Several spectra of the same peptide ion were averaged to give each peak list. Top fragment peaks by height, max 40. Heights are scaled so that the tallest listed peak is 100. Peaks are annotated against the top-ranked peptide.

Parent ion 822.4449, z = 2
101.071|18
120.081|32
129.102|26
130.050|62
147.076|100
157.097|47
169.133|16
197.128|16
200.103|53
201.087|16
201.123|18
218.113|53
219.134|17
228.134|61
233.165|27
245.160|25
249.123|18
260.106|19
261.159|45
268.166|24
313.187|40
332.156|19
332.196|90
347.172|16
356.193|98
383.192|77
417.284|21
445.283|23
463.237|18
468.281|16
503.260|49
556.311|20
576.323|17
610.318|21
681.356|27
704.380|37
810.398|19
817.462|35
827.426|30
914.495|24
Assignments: 147.076 y1+ +Q, 218.113 y2+ +A, 332.156 y3+ +N, 827.426 y8+, 261.159 b2+ +LF, 332.196 b3+ +A, 445.283 b4+ +I, 576.323 b5+ +M, 704.380 b6+ +Q, 817.462 b7+ +L, 130.050 y1-NH3+, 200.103 y2-H2O+, 201.087 y2-NH3+, 810.398 y8-NH3+, 233.165 a2+, 417.284 a4+, 169.133 internal PV-CO, 197.128 internal PV, 228.134 internal IN, 260.106 internal MQ, 268.166 internal PVA, 383.192 internal PVAD, 463.237 internal FAIM, 610.318 internal PVADIN, 101.071 imm(Q), 120.081 imm(F)
Proposed peptide: LFAIMQLPVADINAQ
Confidence in the match: 0.99
Mods: none | Molecular formula: C75H122N18O21S | Calculated monoisotopic mass: 1642.8753 Da | Organism: Escherichia coli | Residues the ladder does not order: L1-F2, P8-I12

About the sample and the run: Origin (species): Escherichia coli. These are HCD spectra.